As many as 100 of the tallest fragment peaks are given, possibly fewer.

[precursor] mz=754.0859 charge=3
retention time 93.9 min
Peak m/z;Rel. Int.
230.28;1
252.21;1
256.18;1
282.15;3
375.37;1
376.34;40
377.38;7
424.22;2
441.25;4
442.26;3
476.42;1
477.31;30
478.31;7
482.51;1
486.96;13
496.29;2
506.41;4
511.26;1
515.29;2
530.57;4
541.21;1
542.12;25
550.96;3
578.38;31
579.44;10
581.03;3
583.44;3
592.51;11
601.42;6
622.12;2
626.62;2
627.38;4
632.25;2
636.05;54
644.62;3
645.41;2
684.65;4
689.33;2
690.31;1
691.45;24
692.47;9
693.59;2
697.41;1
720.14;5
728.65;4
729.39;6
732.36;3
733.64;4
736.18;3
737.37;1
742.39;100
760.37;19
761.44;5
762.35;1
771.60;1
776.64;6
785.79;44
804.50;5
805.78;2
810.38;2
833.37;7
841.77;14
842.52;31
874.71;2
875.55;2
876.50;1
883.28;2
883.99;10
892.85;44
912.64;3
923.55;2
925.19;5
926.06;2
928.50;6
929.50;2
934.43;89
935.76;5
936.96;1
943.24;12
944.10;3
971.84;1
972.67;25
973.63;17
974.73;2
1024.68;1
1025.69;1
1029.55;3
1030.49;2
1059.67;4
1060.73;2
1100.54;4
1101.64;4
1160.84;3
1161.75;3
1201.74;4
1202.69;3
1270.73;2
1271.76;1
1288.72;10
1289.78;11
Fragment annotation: 376.34: y1, 477.31: y2, 578.38: y3, 691.45: y4, 804.50: y5, 972.67: y7, 486.96: y7²⁺, 1059.67: y8, 1160.84: y9, 581.03: y9²⁺, 689.33: b5, 760.37: b6, 928.50: b8, 1029.55: b9, 515.29: b9²⁺, 1100.54: b10, 550.96: b10²⁺, 1201.74: b11, 601.42: b11²⁺, 1288.72: b12, 785.79: b15²⁺, 841.77: b16²⁺, 892.85: b17²⁺, 943.24: b18²⁺, 742.39: b6-H2O, 592.51: b11-H2O²⁺, 636.05: b12-H2O²⁺, 732.36: a6, 377.38: y1 13C, 478.31: y2 13C, 579.44: y3 13C, 690.31: b5 13C, 692.47: y4 13C, 761.44: b6 13C, 929.50: b8 13C, 973.63: y7 13C, 1030.49: b9 13C, 1060.73: y8 13C, 1202.69: b11 13C
First choice: [+229.1629]-SAEDGAPATATSPAIITTK[+229.1629]
Estimated confidence: secure, 99%
Cleavages seen: 12 of 18
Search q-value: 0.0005
Observed mass: 2259.236 Da
Cleavage: one end was not made by the enzyme

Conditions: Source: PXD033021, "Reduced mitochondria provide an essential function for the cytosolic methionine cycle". Sample: Paratrimastix pyriformis. Conditions of this sample: material: cells; tmt channels: differential centrifugation subcellular fractions (LOPIT). Proteolysis was carried out with trypsin. Instrument: Orbitrap Fusion (fragmentation by CID). Fragments were measured at unit resolution, so match them within 0.5 m/z.